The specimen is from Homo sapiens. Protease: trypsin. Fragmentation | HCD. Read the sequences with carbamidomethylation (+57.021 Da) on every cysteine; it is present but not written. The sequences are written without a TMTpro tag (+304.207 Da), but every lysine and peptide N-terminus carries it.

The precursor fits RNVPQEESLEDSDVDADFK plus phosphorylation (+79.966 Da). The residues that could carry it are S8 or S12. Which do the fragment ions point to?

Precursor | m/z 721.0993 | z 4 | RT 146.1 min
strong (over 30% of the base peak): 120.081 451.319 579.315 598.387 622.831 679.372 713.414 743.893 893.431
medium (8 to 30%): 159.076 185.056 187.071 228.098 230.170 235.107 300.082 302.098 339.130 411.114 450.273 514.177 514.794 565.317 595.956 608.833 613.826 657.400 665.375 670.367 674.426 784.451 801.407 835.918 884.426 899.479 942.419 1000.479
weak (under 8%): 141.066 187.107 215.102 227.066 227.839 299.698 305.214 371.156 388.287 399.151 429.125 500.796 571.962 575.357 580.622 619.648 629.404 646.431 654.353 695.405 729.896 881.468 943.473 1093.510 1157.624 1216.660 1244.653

The modification is located at S12, i.e. RNVPQEESLEDS(+79.97)DVDADFK. Judged by b(8)^2 at 622.831, b(9)^2 at 679.372 and b(10)^2 at 743.893, the fit is to S12 and not to S8.

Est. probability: 0.99
Peaks accounted for:
mz,ion
451.319,y(1)
743.893,b(10)^2
598.387,y(2)
893.431,b(13)-98^2
622.831,b(8)^2
120.081,imm(F)
679.372,b(9)^2
713.414,y(3)
579.315,b(7)^2
899.479,y(5)
613.826,b(8)-18^2
159.076,int(DA-28)
784.451,y(4)
514.794,b(6)^2
670.367,b(9)-18^2
187.071,int(DA)
942.419,b(13)^2
801.407,b(11)^2
674.426,b(3)
835.918,b(12)-98^2
657.400,b(3)-17
302.098,int(DAD)
1000.479,b(15)-98^2
450.273,b(5)^2
646.431,a(3)
305.214,cleaved tag
1244.653,b(8)
1093.510,b(17)-98^2
695.405,y(3)-18
575.357,b(2)
299.698,y(2)^2
187.107,int(DV-28)
1216.660,a(8)
881.468,y(5)-18
1157.624,b(7)
215.102,int(DV)